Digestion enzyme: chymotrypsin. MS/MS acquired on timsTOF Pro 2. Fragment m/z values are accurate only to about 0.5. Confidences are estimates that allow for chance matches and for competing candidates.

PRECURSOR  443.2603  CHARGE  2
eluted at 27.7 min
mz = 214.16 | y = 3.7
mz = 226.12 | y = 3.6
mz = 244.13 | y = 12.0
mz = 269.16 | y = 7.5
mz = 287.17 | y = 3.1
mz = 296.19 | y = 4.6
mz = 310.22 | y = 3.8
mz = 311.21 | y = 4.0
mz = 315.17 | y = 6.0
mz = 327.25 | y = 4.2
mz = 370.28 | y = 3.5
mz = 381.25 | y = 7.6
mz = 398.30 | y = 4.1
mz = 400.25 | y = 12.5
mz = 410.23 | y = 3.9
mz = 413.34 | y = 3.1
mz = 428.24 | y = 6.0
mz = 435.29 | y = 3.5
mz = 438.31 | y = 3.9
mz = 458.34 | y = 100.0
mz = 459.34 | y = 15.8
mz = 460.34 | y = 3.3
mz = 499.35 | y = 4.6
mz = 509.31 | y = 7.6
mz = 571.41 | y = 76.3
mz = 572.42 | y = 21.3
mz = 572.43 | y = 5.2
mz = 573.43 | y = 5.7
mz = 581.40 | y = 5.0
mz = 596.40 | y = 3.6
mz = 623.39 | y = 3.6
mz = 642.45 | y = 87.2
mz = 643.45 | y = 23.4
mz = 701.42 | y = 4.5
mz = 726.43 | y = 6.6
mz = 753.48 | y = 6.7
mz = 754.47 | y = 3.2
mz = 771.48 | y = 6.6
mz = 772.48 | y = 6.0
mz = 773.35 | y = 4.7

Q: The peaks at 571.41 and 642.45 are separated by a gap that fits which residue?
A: The spacing of 71.04 matches alanine (A), whose residue mass is 71.04.

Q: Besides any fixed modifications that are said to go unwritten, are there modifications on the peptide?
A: No modification to report.

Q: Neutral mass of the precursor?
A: 884.506 Da, found by subtracting 1.00728 from the m/z and multiplying the difference by 2.

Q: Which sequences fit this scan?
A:
- GGEALGRLL: 99%

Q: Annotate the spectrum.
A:
458.34	y4
642.45	y6
571.41	y5
643.45	y6 iso1
572.42	y5 iso1
459.34	y4 iso1
400.25	a5
244.13	b3
753.48	y7-H2O
726.43	a8
771.48	y7
315.17	b4
428.24	b5
410.23	b5-H2O
623.39	b7-H2O
226.12	b3-H2O
287.17	a4

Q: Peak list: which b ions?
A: b3, b4 and b5.

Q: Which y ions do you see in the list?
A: y4, y5, y6 and y7.

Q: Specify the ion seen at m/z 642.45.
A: Identity of m/z 642.45: y6 - the last 6 residues (ALGRLL), charge 1+.

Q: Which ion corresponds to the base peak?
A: What appears at m/z 458.34 is y4, namely the last 4 residues (GRLL), charge 1+.